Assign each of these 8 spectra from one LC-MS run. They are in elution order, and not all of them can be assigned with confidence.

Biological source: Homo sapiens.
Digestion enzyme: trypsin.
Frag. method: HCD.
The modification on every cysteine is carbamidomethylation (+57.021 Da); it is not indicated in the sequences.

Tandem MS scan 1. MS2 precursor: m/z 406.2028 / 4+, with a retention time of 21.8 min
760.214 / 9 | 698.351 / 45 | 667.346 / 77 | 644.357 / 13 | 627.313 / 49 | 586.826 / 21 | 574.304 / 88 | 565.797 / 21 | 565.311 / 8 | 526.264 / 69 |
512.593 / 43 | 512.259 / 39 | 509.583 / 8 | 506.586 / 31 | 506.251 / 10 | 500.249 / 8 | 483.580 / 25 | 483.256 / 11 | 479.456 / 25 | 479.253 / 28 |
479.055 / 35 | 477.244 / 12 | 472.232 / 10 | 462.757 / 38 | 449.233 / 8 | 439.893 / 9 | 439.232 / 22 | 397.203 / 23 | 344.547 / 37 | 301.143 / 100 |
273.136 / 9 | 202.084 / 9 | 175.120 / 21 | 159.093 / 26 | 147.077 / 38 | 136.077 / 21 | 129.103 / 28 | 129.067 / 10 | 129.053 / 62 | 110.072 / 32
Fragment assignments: immonium H 110.072; immonium Y 136.077; a2 147.077; immonium W 159.093; y1 175.120; int(SN) 202.084; y3 439.232; y13³⁺ 512.259; y13³⁺+i 512.593; y4 526.264; y10-NH3²⁺ 565.797; y10²⁺ 574.304; y5 627.313; y11²⁺ 667.346; y6 698.351
Leading candidate: SSNWGRVHATSTYR (prob. 99%)
Mods: none | Formula: C69H104N24O22 | Precursor error: +3.9 ppm | Explained intensity: 51% | Observed mass: 1620.782 Da

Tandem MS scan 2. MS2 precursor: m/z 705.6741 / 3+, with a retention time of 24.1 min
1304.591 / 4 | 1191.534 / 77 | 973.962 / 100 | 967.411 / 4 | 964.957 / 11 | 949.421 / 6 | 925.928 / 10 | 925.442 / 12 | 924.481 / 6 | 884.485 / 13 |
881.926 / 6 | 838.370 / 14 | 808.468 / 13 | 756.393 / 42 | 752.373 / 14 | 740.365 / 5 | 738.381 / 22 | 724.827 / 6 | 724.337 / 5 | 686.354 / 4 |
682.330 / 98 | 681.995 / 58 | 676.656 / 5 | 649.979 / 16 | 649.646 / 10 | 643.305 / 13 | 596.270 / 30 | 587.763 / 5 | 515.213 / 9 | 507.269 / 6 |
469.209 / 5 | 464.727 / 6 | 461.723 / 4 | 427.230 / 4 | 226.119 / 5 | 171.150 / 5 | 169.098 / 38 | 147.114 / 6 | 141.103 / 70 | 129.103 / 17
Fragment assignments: y1-H2O 129.103; a2 141.103; y1 147.114; b2 169.098; int(PQ) 226.119; int(PQQN(deam)) 469.209; y5 507.269; int(PSSQD) 515.213; y11-NH3²⁺ 587.763; y11²⁺ 596.270; int(PSSQDK) 643.305; y18³⁺ 649.646; y18³⁺+i 649.979; y19³⁺ 681.995; y19³⁺+i 682.330; b14²⁺ 740.365; y8 838.370; y16²⁺ 881.926; b9 924.481; y17²⁺ 925.442; b18²⁺ 949.421; y18-H2O²⁺ 964.957; y18²⁺ 973.962; y11 1191.534
Leading candidate: APPSSQDKIPQQN(deam)SESAMAK (prob. 95%)
Mods: deamidation on N13 | Formula: C87H143N25O34S | Precursor error: +2.6 ppm | Explained intensity: 79% | Observed mass: 2114.000 Da

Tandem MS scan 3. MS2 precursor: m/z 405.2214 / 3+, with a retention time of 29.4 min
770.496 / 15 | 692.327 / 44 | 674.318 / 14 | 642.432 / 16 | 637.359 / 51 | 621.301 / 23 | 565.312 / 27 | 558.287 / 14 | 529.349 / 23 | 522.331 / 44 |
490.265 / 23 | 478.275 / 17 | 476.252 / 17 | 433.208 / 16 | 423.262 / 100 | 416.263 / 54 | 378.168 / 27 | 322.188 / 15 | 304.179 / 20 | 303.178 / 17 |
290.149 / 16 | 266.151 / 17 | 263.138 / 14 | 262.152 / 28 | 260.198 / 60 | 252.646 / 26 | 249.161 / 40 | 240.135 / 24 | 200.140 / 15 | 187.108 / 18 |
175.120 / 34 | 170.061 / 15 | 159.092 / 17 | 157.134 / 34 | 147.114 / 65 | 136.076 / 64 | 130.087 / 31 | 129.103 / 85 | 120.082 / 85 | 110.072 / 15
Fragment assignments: immonium F 120.082; y1-H2O 129.103; y1-NH3 130.087; immonium Y 136.076; y1 147.114; b2 200.140; y2 260.198; int(EFT) 378.168; y3 423.262; b4 476.252; y4 522.331; y5 637.359; b6-H2O 674.318; b6 692.327
Leading candidate: AKEFTN(deam)VYIK (prob. 99%)
Mods: deamidation on N6 | Formula: C57H88N12O17 | Precursor error: +2.7 ppm | Explained intensity: 55% | Observed mass: 1212.642 Da

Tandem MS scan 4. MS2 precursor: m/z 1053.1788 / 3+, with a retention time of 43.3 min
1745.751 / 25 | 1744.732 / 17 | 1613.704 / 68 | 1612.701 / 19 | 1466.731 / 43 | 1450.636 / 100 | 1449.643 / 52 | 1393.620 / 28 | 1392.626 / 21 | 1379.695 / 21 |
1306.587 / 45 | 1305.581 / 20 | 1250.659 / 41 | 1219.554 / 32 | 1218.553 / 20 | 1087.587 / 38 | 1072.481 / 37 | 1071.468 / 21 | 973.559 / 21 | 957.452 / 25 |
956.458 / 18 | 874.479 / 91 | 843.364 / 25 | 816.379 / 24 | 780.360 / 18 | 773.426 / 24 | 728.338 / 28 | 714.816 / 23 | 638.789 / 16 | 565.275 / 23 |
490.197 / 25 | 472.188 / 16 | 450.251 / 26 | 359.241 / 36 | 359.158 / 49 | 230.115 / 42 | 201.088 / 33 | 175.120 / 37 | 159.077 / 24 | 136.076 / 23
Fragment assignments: immonium Y 136.076; y1 175.120; b2 230.115; y3 359.241; y7 773.426; b8 816.379; y8 874.479; y10 1087.587; y11 1250.659; y12 1379.695; y13 1466.731
Leading candidate: QTAEESGITN(deam)SASSTLLSEYNVTNNSVALR (prob. 80%); QTAEESGITNSASSTLLSEYNVTNNSVALR isolated at M+1 (prob. 5%)
Deamidation and a 13C precursor both add about 1 Da.
Observed mass: 3156.515 Da

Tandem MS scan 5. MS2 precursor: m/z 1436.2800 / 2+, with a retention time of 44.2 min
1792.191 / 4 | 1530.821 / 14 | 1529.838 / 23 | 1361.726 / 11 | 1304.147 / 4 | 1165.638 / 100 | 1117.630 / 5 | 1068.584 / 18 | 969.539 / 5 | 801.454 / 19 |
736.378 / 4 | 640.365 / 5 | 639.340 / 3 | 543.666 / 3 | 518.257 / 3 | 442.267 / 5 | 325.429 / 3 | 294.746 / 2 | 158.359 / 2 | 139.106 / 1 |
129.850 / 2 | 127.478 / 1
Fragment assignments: y4 442.267; b6 639.340; y6 640.365; b7 736.378; y21²⁺ 1068.584; y23²⁺ 1165.638; y13 1361.726; y15 1529.838
Leading candidate: LAEEVPPPPEGLIPAPPVPETTPTPPTK (prob. 90%)
Mods: none | Formula: C133H211N29O41 | Precursor error: +4.8 ppm | Explained intensity: 72% | Observed mass: 2870.545 Da

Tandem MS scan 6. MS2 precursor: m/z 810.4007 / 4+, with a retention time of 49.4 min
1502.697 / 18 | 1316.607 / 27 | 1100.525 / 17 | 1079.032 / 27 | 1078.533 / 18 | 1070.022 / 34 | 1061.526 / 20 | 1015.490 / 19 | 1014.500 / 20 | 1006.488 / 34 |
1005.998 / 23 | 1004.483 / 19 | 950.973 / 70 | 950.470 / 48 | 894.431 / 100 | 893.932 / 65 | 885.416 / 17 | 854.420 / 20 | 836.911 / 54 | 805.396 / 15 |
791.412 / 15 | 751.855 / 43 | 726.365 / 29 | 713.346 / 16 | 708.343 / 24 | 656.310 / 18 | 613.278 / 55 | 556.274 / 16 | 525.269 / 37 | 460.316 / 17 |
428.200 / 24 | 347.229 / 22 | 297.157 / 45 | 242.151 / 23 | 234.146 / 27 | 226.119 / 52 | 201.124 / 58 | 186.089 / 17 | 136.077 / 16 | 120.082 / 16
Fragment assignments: int(GQ) 186.089; a2 201.124; int(PQ) 226.119; y2 234.146; int(QL) 242.151; int(PQA) 297.157; y3 347.229; int(PQAM) 428.200; y4 460.316; b5 525.269; int(PQAMGQ) 613.278; b6 656.310; y13²⁺ 708.343; y14²⁺ 751.855; y7 791.412; y16²⁺ 836.911; y17-NH3²⁺ 885.416; y17²⁺ 893.932; y17²⁺+i 894.431; y18²⁺ 950.470; y18²⁺+i 950.973; y19-NH3²⁺ 1005.998; y19²⁺ 1014.500; y20-NH3²⁺ 1070.022; y20²⁺ 1078.533; y20²⁺+i 1079.032; y10 1100.525; y12 1316.607; y14 1502.697
Leading candidate: DLPQAMGQLQQQLNGLSVSEGHDSEDILSK isolated at M+1 (prob. 90%)
Mods: none | Formula: C135H221N39O51S | Explained intensity: 82% | Observed mass: 3237.574 Da (M+1 peak)

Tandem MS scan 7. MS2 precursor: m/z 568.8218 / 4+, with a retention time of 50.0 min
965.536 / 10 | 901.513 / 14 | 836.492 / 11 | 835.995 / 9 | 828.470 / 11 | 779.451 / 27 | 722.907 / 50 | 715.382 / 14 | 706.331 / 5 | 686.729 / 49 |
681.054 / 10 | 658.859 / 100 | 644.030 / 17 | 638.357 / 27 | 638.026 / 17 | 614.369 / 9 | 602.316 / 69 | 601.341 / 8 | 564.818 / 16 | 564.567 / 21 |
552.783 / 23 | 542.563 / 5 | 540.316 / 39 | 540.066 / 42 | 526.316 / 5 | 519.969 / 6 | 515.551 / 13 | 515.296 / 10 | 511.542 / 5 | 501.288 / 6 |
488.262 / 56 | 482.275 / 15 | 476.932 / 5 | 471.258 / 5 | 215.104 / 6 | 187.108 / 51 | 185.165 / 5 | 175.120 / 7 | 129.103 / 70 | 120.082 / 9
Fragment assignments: y1 175.120; a2 187.108; b2 215.104; b4 471.258; y12³⁺ 482.275; y8²⁺ 488.262; int(KQML) 501.288; y17⁴⁺ 515.296; y17⁴⁺+i 515.551; y13³⁺ 519.969; y18⁴⁺ 540.066; y18⁴⁺+i 540.316; y9²⁺ 552.783; precursor-NH3⁴⁺ 564.567; precursor-NH3⁴⁺+i 564.818; y15³⁺ 601.341; y10²⁺ 602.316; y16³⁺ 644.030; y11²⁺ 658.859; b17³⁺ 681.054; y17³⁺ 686.729; y6 706.331; b6 715.382; y12²⁺ 722.907; y13²⁺ 779.451; b7 828.470; y14²⁺ 835.995; y14²⁺+i 836.492; y15²⁺ 901.513; y16²⁺ 965.536
Leading candidate: DVKQMLLKLVELRSSNWGR (prob. 99%)
Mods: none | Formula: C100H170N30O28S | Precursor error: +2.6 ppm | Explained intensity: 82% | Observed mass: 2271.258 Da

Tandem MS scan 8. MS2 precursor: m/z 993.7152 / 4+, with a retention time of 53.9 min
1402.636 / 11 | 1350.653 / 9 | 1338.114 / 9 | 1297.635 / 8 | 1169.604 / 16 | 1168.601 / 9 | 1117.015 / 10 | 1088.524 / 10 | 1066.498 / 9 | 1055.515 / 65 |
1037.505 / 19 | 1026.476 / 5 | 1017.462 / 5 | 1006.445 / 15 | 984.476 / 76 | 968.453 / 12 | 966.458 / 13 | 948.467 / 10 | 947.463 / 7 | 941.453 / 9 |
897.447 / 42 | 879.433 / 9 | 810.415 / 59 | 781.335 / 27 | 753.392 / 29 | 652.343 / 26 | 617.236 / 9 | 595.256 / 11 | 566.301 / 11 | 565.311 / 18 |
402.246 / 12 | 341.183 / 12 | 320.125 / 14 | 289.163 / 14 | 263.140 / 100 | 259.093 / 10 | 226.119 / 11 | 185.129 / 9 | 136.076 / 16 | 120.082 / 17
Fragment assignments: immonium F 120.082; immonium Y 136.076; int(IA) 185.129; int(PQ) 226.119; int(EE) 259.093; int(YV) 263.140; y2 289.163; b3 320.125; int(PDK) 341.183; y3 402.246; y4 565.311; b5 595.256; y5 652.343; y6 753.392; b6 781.335; y7 810.415; y8-H2O 879.433; y8 897.447; y9-H2O 966.458; y9 984.476; b8 1006.445; y10-H2O 1037.505; y10 1055.515; y11 1168.601; y12 1297.635; b22²⁺ 1338.114; b23²⁺ 1402.636
Leading candidate: GFDFQWPQPDKPMFFYVTQ(deam)GQEEIASSGTSYLNR (prob. 30%); GFDFQWPQPDKPMFFYVTQGQ(deam)EEIASSGTSYLNR (prob. 25%); GFDFQWPQPDKPMFFYVTQGQEEIASSGTSYLNR isolated at M+1 (prob. 20%); GFDFQWPQ(deam)PDKPMFFYVTQGQEEIASSGTSYLNR (prob. 10%)
Observed mass: 3970.832 Da